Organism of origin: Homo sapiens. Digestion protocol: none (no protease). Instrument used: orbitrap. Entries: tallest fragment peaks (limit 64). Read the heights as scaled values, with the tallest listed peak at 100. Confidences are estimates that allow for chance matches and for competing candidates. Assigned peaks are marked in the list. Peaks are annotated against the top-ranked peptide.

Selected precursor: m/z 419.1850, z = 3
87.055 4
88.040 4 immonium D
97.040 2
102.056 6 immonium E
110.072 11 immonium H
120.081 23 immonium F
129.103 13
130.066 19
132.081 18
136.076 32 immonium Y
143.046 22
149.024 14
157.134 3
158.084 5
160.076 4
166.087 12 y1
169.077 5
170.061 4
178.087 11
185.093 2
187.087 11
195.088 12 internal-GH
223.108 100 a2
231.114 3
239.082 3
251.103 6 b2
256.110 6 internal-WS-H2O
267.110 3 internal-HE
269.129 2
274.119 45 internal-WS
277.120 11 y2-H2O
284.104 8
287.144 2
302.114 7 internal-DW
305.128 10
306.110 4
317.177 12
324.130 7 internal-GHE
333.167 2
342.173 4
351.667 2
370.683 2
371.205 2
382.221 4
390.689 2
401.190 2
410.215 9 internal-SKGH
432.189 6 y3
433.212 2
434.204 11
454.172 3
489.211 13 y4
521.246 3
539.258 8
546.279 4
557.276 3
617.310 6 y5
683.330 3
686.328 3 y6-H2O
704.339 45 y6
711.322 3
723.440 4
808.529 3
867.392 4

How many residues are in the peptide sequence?
The peptide is 10 residues long.

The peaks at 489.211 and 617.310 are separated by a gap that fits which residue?
The two peaks differ by 128.099; this matches lysine (K), residue mass 128.095.

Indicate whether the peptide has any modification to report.
No.

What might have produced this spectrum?
SYDWSKGHEF, 99%